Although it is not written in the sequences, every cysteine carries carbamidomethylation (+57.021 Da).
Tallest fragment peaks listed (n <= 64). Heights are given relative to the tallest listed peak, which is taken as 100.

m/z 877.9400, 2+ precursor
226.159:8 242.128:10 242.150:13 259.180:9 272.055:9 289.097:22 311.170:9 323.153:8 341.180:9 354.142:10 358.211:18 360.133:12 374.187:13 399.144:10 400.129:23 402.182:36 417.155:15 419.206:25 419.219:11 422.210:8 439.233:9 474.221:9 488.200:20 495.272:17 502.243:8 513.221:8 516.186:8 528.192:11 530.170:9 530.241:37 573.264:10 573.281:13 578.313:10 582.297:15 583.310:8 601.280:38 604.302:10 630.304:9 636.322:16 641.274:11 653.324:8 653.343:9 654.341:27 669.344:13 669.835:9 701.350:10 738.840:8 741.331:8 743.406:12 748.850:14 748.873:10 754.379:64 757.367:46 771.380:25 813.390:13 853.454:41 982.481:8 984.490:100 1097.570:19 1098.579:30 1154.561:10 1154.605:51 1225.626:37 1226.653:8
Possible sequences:
1) LQCQAGIMVTASHNPK [0.99]
Chemical formula: C73H123N23O23S2 | Calculated mass: 1753.8604 Da | Backbone bonds with an ion: 12 of 15
Annotation:
  242.150 b2
  289.097 int. QC
  341.180 y3-NH3
  358.211 y3
  360.133 int. CQA
  374.187 a3
  402.182 b3
  417.155 int. QCQ
  495.272 y4
  502.243 a4
  513.221 b4-NH3
  530.241 b4
  573.281 a5
  582.297 y5
  601.280 b5
  636.322 y6-NH3
  641.274 b6-NH3
  653.343 y6
  748.850 y14-NH3(2+)
  754.379 y7
  757.367 y14(2+)
  771.380 b7
  853.454 y8
  984.490 y9
  1097.570 y10
  1154.605 y11
  1225.626 y12

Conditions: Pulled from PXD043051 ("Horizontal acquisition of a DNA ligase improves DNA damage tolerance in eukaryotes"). The sample is from Adineta vaga. Sample details: material: whole animal soluble protein extract. The peptides come from proteins digested with trypsin. MS instrument: timsTOF Pro.